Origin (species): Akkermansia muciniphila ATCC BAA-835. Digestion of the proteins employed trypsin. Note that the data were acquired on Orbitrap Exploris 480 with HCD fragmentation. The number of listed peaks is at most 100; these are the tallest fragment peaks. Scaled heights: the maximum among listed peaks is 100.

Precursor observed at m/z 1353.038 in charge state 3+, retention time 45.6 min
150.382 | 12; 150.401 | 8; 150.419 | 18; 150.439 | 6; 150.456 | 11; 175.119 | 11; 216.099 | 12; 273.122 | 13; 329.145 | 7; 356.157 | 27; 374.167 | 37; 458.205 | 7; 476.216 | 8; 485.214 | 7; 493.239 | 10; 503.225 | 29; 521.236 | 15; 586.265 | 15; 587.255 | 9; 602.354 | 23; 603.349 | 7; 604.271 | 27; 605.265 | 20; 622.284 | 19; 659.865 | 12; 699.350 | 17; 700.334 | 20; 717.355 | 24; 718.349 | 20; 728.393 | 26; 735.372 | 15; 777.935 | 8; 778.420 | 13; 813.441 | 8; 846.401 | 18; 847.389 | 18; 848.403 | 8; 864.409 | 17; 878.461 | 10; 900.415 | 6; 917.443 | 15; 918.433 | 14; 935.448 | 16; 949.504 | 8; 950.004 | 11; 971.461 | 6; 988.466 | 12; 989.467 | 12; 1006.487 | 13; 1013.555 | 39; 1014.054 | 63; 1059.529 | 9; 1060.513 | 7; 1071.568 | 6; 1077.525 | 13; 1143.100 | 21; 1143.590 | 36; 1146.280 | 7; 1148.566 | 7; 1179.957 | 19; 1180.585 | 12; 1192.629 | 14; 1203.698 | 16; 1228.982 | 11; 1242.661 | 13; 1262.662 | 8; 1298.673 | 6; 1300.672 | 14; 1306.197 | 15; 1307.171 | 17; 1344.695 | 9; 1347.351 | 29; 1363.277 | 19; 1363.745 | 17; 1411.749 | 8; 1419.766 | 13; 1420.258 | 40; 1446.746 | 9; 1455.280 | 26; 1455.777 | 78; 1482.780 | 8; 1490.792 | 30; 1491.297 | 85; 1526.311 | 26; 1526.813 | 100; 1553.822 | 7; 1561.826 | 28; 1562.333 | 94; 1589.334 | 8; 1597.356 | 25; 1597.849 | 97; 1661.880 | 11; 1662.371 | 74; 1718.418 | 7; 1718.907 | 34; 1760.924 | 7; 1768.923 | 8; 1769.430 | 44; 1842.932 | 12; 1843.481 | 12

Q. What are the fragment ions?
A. y1 +R = 175.119, y7 = 878.461, y10 +LIV = 1203.698, y10(2+) = 602.354, y11(2+) +D = 659.865, y12 +H = 1455.777, y12(2+) = 728.393, y13(2+) +V = 777.935, y14(2+) +A = 813.441, y17(2+) +GSQ = 949.504, y18(2+) +K = 1013.555, y21(2+) +GSD = 1143.100, y22(2+) +V = 1192.629, y24(2+) +QV = 1306.197, y26(2+) +NI = 1419.766, y27(2+) +A = 1455.280, y28(2+) +A = 1490.792, y29(2+) +A = 1526.311, y30(2+) +A = 1561.826, y31(2+) +A = 1597.356, y32(2+) +E = 1661.880, y33(2+) +L = 1718.418, y34(2+) +T = 1768.923, b3 +SAN = 273.122, b4 +T = 374.167, b5 +F = 521.236, b6 +T = 622.284, b7 +L = 735.372, b8 +E = 864.409, b9 +A = 935.448, b10 +A = 1006.487, b11 +A = 1077.525, b12 +A = 1148.566, b15 +ANI = 1446.746, b4-H2O = 356.157, b5-H2O = 503.225, b6-H2O = 604.271, b6-NH3 = 605.265, b7-H2O = 717.355, b7-NH3 = 718.349, b8-H2O = 846.401, b8-NH3 = 847.389, b9-H2O = 917.443, b9-NH3 = 918.433, b10-H2O = 988.466, b10-NH3 = 989.467, b11-H2O = 1059.529, b11-NH3 = 1060.513, b24-H2O(2+) = 1143.590, a5 = 493.239, precursor-NH3(3+) = 1347.351, internal-NT = 216.099, y17(2+) isotope = 950.004, y18(2+) isotope = 1014.054, y26(2+) isotope = 1420.258, y28(2+) isotope = 1491.297, y30(2+) isotope = 1562.333

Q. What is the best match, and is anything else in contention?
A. SANTFTLEAAAAANIQVVGSDKGSQAVHDLIVAYQANRR
Match confidence: 99%

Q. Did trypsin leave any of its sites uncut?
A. 2 in total, after K22 and R38.

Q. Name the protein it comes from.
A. Large ribosomal subunit protein uL4 (rplD, B2UMT9), residues 2 to 40.